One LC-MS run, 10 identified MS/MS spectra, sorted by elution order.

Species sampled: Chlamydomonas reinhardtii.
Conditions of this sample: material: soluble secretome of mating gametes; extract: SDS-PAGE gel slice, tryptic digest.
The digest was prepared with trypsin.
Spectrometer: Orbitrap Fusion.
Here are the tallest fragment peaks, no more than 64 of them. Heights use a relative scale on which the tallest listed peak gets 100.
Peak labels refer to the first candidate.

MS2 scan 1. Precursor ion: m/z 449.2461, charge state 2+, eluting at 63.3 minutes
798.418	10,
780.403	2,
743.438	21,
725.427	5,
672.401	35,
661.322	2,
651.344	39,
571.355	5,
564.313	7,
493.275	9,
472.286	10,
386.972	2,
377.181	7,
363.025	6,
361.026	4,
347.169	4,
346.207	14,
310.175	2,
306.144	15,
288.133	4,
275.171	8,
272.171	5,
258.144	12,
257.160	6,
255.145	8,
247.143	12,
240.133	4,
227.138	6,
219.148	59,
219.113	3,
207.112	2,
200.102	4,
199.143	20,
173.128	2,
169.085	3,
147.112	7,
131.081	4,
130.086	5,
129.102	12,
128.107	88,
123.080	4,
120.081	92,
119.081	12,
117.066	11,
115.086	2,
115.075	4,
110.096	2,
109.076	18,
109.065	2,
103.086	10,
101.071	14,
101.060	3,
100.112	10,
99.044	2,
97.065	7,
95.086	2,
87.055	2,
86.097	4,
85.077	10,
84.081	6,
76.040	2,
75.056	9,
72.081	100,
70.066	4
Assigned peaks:
  147.112 y1
  275.171 y2
  346.207 y3
  493.275 y4
  564.313 y5
  651.344 y6
  798.418 y7
  247.143 b2
  129.102 y1-H2O
  130.086 y1-NH3
  257.160 y2-H2O
  258.144 y2-NH3
  780.403 y7-H2O
  219.148 a2
  200.102 int. AQ
  219.113 int. AF
  288.133 int. FSA-H2O
  306.144 int. FSA
  347.169 int. FAQ
  377.181 int. SAFA
  72.081 imm(V)
  84.081 imm(K-NH3)
  101.071 imm(Q)
  120.081 imm(F)
Matches:
- VFSAFAQK 99%
Matched intensity: 56%
Cleavages seen: 7 of 7
Precursor neutral mass: 896.478 Da

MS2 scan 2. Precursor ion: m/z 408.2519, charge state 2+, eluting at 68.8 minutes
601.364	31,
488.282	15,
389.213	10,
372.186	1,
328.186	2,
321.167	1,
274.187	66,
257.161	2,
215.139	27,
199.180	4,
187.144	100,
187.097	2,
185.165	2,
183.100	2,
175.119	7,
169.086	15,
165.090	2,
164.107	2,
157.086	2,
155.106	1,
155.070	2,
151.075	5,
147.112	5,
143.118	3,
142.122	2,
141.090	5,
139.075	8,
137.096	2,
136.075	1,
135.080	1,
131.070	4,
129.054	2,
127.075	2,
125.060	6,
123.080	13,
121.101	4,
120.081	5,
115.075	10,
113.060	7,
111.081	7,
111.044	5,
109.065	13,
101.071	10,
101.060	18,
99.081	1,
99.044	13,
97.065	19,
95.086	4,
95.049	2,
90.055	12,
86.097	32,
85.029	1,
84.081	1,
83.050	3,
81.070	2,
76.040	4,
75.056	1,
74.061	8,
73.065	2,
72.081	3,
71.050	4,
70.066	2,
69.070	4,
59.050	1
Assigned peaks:
  175.119 y1
  274.187 y2
  389.213 y3
  488.282 y4
  601.364 y5
  215.139 b2
  257.161 y2-NH3
  372.186 y3-NH3
  74.061 a1
  187.144 a2
  328.186 int. IVD
  72.081 imm(V)
  86.097 imm(L/I)
Matches:
- TLIVDVR 98%
Matched intensity: 55%
Cleavages seen: 5 of 6
Precursor neutral mass: 814.489 Da

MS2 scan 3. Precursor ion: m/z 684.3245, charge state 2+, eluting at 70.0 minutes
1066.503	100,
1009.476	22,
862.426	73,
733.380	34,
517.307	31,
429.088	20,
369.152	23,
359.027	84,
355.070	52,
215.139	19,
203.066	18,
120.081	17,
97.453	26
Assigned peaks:
  517.307 y5
  733.380 y7
  862.426 y8
  1009.476 y9
  1066.503 y10
  203.066 b2
  120.081 imm(F)
Matches:
- SDVGFETDAAISR 99%
Matched intensity: 57%
Cleavages seen: 6 of 12
Precursor neutral mass: 1366.634 Da

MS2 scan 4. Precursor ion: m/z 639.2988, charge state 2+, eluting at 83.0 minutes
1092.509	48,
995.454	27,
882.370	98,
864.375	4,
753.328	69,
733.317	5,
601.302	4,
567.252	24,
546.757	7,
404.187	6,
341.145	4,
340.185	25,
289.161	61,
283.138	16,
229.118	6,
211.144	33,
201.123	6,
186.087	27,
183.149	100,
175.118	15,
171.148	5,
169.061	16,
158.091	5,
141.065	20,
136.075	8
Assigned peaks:
  175.118 y1
  289.161 y2
  404.187 y3
  567.252 y4
  753.328 y5
  882.370 y6
  995.454 y7
  1092.509 y8
  546.757 y8²⁺
  186.087 b2
  283.138 b3
  169.061 b2-NH3
  158.091 a2
  183.149 int. PI-CO
  211.144 int. PI
  340.185 int. PIE
  136.075 imm(Y)
Matches:
- ANPIEWYDNR 99%
Matched intensity: 91%
Cleavages seen: 8 of 9
Precursor neutral mass: 1276.583 Da

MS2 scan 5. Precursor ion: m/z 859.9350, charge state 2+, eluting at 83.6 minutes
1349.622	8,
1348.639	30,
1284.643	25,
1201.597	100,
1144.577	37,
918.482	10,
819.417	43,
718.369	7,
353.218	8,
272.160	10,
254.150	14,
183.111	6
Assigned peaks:
  718.369 y6
  819.417 y7
  918.482 y8
  1144.577 y10
  1348.639 y12
  272.160 b3
  1284.643 y12-CH4SO
  254.150 b3-H2O
  353.218 b4-H2O
Matches:
- VATVM(+15.99)GPEVTAEELTR 90%
Matched intensity: 62%
Cleavages seen: 6 of 15
Precursor neutral mass: 1717.855 Da

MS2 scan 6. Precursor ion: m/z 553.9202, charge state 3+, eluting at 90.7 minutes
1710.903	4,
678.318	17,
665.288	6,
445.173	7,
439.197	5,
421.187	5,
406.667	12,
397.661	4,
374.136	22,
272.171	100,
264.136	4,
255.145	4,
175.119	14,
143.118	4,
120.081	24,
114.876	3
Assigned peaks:
  175.119 y1
  272.171 y2
  678.318 y6
  439.197 b3
  665.288 b5
  255.145 y2-NH3
  421.187 b3-H2O
  264.136 a2
  374.136 int. PEM(+15.99)
  445.173 int. PEM(+15.99)A
  120.081 imm(F)
Matches:
- QYFPEM(+15.99)AVGFSDPR 90%
Matched intensity: 88%
Cleavages seen: 5 of 13
Precursor neutral mass: 1658.739 Da

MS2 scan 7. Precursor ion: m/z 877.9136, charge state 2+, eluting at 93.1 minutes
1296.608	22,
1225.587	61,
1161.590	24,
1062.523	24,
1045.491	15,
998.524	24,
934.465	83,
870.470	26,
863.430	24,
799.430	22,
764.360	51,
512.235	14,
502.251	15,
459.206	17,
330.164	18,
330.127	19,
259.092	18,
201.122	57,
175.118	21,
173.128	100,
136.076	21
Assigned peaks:
  175.118 y1
  764.360 y6
  863.430 y7
  934.465 y8
  1062.523 y9
  1225.587 y10
  1296.608 y11
  201.122 b2
  330.164 b3
  459.206 b4
  799.430 y7-CH4SO
  870.470 y8-CH4SO
  998.524 y9-CH4SO
  1045.491 y9-NH3
  1161.590 y10-CH4SO
  512.235 b5-H2O
  173.128 a2
  259.092 int. EE
  330.127 int. EEA
  136.076 imm(Y)
Matches:
- TVEEAYQAVDDM(+15.99)LVR 99%
Matched intensity: 98%
Cleavages seen: 9 of 14
Precursor neutral mass: 1753.813 Da

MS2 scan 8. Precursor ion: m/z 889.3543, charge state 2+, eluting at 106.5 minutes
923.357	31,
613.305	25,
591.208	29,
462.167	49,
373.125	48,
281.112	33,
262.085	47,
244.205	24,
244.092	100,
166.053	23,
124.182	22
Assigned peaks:
  281.112 y2
  244.092 b2
  591.208 b5
  923.357 b8
  262.085 int. NM(+15.99)
  462.167 int. AENM(+15.99)
Matches:
- NEEM(+15.99)AANFLAENM(+15.99)FD 90%
Matched intensity: 67%
Cleavages seen: 4 of 14
Precursor neutral mass: 1776.694 Da

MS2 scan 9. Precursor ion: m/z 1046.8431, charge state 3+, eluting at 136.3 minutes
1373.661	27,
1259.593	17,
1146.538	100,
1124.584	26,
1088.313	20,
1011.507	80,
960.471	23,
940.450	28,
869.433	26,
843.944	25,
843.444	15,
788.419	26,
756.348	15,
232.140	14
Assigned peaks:
  232.140 y2
  788.419 y7
  960.471 y9
  1146.538 y11
  1373.661 y13
  756.348 b7
  869.433 b8
  1011.507 b10
  1124.584 b11
  940.450 b20²⁺
Matches:
- TSTHSELLAAIAGGAENAANLGEGDLNSELGR 90%
Matched intensity: 83%
Cleavages seen: 10 of 31
Precursor neutral mass: 3137.507 Da

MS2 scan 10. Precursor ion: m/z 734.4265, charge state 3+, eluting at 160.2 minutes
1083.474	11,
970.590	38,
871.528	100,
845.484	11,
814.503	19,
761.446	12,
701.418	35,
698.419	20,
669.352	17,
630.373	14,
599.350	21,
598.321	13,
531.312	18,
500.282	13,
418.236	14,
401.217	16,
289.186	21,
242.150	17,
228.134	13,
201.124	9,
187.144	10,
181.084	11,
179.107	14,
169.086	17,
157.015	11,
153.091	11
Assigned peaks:
  289.186 y3
  531.312 y5
  630.373 y6
  701.418 y7
  814.503 y8
  871.528 y9
  970.590 y10
  201.124 b2
  598.321 b7-H2O
  669.352 b8-H2O
  228.134 int. GLG
  242.150 int. LGA
Matches:
- VTAGSTVAVFGLGAVGLAVIEAAK 90%
Matched intensity: 62%
Cleavages seen: 8 of 23
Precursor neutral mass: 2200.258 Da